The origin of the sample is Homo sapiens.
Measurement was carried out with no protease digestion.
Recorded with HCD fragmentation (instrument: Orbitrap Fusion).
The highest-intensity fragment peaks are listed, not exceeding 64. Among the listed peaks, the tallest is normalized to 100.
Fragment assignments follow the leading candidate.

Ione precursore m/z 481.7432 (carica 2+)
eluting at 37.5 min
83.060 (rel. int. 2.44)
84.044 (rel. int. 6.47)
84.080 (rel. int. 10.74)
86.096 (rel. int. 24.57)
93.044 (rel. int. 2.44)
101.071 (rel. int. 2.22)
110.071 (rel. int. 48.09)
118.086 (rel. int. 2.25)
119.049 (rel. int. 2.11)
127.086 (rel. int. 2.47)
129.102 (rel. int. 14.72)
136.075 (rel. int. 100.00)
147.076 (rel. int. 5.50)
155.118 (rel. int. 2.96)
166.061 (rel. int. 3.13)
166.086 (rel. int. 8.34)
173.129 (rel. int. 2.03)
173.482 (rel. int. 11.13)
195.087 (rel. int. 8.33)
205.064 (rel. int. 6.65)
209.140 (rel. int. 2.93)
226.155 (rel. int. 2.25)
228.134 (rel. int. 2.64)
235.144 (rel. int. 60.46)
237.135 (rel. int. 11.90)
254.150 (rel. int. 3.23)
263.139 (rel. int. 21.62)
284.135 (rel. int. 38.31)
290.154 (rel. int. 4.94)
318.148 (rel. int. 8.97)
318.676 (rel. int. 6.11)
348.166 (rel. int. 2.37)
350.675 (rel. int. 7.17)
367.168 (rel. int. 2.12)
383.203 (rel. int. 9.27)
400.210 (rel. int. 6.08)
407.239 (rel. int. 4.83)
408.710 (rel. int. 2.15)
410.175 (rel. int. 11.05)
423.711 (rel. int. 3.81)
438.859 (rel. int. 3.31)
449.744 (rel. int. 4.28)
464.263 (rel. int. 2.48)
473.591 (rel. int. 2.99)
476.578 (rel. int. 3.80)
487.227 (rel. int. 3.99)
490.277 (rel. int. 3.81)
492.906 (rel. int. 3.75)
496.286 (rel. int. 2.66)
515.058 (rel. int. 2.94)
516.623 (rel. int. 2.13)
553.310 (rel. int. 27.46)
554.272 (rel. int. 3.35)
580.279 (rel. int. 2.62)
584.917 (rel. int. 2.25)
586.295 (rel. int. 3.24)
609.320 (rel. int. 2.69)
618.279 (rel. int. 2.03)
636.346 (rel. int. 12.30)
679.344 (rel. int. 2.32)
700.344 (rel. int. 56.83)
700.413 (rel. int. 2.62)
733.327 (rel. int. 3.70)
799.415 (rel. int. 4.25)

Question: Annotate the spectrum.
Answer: immonium Y 136.075, a2 235.144, y7 700.344, immonium H 110.071, y3 284.135, y6 553.310, immonium L/I 86.096, b2 263.139, y7-CH4SO 636.346, VH internal 237.135, b3 410.175, y4 383.203, M(ox)GI internal 318.148, HG internal 195.087, y7 2+ 350.675, M(ox)G internal 205.064, y7-CH4SO 2+ 318.676, y8 2+ 400.210, y2 147.076, GIVH internal 407.239, precursor-CH4SO 2+ 449.744, y8 799.415, VH-CO internal 209.140, y5 496.286, b5 580.279, b6 679.344, b7 2+ 408.710

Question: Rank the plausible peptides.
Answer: YVM(ox)GIVHGA (confidence 99%)

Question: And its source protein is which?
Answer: Lysine-specific demethylase RSBN1L (RSBN1L, Q6PCB5), residues 399 to 407.

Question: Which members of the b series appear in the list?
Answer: b2, b3, b5, b6 and b7.

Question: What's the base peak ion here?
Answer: m/z 136.075 is assigned as immonium Y, that is, the immonium ion of tyrosine.